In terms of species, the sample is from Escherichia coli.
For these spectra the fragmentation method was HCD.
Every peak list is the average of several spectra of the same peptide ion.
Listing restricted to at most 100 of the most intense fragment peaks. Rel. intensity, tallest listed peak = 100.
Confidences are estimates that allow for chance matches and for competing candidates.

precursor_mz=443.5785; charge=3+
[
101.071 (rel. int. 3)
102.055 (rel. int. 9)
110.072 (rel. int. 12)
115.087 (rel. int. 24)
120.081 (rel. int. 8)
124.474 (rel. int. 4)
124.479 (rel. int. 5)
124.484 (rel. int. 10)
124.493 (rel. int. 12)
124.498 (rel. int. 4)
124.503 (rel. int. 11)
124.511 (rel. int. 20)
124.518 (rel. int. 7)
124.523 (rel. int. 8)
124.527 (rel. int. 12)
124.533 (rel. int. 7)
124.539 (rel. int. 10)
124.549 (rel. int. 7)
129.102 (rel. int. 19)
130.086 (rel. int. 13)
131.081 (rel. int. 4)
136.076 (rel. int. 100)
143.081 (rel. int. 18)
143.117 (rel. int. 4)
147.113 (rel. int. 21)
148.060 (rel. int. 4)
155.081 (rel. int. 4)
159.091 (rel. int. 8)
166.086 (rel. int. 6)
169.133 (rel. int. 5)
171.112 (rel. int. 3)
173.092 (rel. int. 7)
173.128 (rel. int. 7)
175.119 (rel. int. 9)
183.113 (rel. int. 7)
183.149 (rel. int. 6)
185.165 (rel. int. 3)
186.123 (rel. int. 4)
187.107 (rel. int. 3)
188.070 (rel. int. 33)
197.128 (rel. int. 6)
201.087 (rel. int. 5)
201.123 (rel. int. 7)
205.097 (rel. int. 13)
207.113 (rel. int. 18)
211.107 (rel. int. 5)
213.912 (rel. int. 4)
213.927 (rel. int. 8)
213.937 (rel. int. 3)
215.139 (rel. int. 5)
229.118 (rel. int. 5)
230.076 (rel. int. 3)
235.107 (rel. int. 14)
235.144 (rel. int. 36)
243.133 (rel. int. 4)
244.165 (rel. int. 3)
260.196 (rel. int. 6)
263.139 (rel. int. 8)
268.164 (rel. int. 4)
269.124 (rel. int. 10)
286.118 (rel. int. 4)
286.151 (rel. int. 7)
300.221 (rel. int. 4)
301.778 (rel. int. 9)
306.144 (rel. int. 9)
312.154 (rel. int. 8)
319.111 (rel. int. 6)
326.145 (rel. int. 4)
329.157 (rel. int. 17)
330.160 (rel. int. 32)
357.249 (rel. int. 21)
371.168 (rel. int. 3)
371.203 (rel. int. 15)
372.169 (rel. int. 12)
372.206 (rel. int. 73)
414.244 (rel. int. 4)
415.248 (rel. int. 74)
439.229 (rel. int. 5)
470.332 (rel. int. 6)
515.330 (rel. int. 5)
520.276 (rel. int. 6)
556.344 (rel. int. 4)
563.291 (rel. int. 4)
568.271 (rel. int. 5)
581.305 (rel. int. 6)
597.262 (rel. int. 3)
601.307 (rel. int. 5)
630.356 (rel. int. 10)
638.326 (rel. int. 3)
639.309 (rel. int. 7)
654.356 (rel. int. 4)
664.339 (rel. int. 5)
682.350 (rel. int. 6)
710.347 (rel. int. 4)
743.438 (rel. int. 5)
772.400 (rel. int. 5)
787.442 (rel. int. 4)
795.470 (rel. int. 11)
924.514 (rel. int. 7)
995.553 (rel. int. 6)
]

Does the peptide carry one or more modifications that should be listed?
Yes (deamidation on Q5).

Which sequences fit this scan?
VYAAQ[+0.9840]STHLPLK
Reliability: 0.99
Close rivals: none found

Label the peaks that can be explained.
147.11 = y1 | 260.20 = y2 | 357.25 = y3 | 470.33 = y4 | 795.47 = y7 | 924.51 = y8 | 995.55 = y9 | 263.14 = b2 | 129.10 = y1-H2O | 130.09 = y1-NH3 | 235.14 = a2 | 306.14 = int. YAA | 326.15 = int. STH | 439.23 = int. STHL | 110.07 = imm(H) | 136.08 = imm(Y)

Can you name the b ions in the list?
b2.

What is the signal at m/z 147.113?
The peak at m/z 147.113 is y1: the last residue (K), charge 1+.

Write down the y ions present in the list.
y1, y2, y3, y4, y7, y8 and y9.